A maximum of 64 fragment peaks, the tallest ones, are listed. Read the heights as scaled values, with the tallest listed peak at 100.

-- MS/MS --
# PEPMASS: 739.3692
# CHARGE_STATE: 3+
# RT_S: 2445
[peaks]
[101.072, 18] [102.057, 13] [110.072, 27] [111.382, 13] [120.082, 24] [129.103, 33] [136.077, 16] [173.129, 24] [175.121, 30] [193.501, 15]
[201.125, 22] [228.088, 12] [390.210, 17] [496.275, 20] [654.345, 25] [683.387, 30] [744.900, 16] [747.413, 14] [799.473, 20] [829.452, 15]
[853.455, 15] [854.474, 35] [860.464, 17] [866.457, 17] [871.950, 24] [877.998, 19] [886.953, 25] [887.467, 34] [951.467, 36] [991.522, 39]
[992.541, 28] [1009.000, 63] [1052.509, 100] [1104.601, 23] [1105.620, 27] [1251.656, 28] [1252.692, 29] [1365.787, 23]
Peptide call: LSDEDYELFLHSLWHGVR (prob. 90%)
Modifications: none | Chemical formula: C102H146N26O30 | Protein: CRISPR-associated protein Csh2 (DEACI_0126, A0A8S0XCT7) | Position in protein: 205-222 | Measured neutral mass: 2215.086 Da | Residues the ladder does not order: L1-S2, D3-Y6, E7-L8, S12-L13, W14-V17
Fragment assignments:
- imm(E), 102.057
- imm(H), 110.072
- imm(F), 120.082
- imm(Y), 136.077
- a2, 173.129
- y1, 175.121
- b2, 201.125
- y5, 654.345
- y12++, 747.413
- y7, 854.474
- y8, 991.522
- y9, 1104.601
- y10, 1251.656

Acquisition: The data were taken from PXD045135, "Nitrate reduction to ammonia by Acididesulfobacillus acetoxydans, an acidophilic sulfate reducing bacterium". Source organism: Acididesulfobacillus acetoxydans. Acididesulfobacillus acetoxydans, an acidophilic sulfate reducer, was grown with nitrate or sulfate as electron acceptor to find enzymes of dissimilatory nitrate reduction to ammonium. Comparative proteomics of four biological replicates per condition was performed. Sample conditions: strain: DSM 29876; material: cells; medium: anoxic basal medium with glycerol and yeast extract; time: mid-exponential phase; treatment: nitrate as electron acceptor (20 mM nitrate). Digest: trypsin. Mass spectrometer Orbitrap Exploris 480, fragmentation HCD.